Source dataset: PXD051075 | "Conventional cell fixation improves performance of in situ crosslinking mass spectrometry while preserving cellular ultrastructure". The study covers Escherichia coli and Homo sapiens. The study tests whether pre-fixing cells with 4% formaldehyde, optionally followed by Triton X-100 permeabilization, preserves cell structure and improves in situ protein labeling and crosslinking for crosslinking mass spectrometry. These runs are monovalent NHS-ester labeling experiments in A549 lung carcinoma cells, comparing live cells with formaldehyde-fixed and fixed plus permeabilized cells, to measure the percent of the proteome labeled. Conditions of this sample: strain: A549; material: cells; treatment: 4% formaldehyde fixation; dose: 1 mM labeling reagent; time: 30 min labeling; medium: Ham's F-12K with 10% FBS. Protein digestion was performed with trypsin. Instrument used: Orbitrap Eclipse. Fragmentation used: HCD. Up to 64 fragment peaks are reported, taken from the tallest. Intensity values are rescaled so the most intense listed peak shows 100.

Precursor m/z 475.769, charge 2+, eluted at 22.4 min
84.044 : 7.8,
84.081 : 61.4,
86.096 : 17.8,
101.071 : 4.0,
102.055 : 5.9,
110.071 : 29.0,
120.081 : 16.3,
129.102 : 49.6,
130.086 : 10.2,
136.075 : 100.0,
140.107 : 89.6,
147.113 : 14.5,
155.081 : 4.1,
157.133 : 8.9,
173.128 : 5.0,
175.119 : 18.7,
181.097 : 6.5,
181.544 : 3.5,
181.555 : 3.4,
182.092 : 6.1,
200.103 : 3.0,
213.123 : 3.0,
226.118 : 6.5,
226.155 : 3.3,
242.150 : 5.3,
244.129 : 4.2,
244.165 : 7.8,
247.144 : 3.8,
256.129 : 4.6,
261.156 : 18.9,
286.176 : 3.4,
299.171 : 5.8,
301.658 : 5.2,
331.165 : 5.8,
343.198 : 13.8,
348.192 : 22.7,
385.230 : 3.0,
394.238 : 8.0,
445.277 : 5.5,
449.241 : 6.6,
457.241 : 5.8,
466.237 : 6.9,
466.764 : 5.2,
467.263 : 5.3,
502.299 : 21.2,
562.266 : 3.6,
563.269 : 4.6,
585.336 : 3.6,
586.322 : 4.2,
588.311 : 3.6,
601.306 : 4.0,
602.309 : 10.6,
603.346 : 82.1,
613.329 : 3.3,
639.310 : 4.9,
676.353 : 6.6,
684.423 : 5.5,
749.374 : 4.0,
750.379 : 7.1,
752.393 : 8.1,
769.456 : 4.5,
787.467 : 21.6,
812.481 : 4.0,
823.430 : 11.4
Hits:
- YK(+56.03)TGK(+56.03)NK (highly likely)
Share of listed intensity explained: 58%
Bond coverage: 6 of 6
Source protein: Large ribosomal subunit protein eL27 (RPL27, P61353)
Location: 122-128
Stretches of unproven order: none
Peak annotations: 84.081 -> imm K-NH3, 129.102 -> y1-H2O, 130.086 -> y1-NH3, 136.075 -> imm Y, 147.113 -> y1, 242.150 -> int GK(+56.03), 244.129 -> y2-NH3, 261.156 -> y2, 286.176 -> int K(+56.03)T, 299.171 -> int K(+56.03)N, 331.165 -> b2-NH3, 343.198 -> int K(+56.03)TG, 348.192 -> b2, 385.230 -> y6-H2O++, 394.238 -> y6++, 445.277 -> y3, 449.241 -> b3, 457.241 -> int TGK(+56.03)N, 466.764 -> p-H2O++, 467.263 -> p-H2O++ iso1, 502.299 -> y4, 585.336 -> y5-H2O, 586.322 -> y5-NH3, 603.346 -> y5, 769.456 -> y6-H2O, 787.467 -> y6